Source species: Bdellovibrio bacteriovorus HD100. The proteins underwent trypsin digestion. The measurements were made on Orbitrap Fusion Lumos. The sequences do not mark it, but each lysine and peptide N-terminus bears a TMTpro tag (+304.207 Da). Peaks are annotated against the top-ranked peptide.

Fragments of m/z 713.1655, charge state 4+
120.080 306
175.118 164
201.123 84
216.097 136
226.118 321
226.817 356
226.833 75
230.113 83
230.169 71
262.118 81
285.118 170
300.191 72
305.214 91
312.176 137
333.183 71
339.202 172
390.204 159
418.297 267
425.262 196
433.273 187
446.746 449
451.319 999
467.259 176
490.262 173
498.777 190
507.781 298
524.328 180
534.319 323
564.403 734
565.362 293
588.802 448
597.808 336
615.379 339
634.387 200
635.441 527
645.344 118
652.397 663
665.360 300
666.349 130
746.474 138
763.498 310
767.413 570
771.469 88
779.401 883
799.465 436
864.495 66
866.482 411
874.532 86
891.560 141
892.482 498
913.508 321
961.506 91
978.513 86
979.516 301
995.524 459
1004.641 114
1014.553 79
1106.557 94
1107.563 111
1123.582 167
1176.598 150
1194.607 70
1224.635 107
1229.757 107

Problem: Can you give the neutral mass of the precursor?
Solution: 2848.633 Da [(m/z − 1.00728) × 4].

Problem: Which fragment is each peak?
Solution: y1 +K (451.319); y2 +I (564.403); y3 +A (635.441); y4 +Q (763.498); y5 +Q (891.560); y6 +L (1004.641); y8 +PQ (1229.757); y8^2+ (615.379); b1 +Q (433.273); b2 +T (534.319); b3 +M (665.360); b4 +N (779.401); b5 +L (892.482); b6 +S (979.516); b8 +QS (1194.607); y4-NH3 (746.474); y5-NH3 (874.532); b6-H2O (961.506); b8-H2O (1176.598); a5 (864.495); int LS (201.123); int SQ (216.097); int PQ (226.118); int SLV (300.191); int PQL (339.202); int PQLQ (467.259); intact tag (305.214)

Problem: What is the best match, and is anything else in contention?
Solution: QTMNLSQSLVITPQLQQAIK [almost certain]
Likely co-fragmented peptide: LFSFNTQEVNEVLHR, 3+, precursor 713.05. Ions: y1 (175.118); y2 (312.176); y3 (425.262); y4 (524.328); b2 (565.362); b3 (652.397); y6 (767.413); b4 (799.465); y7 (866.482); b5 (913.508); y8 (995.524); b6 (1014.553); y9 (1123.582); y10 (1224.635)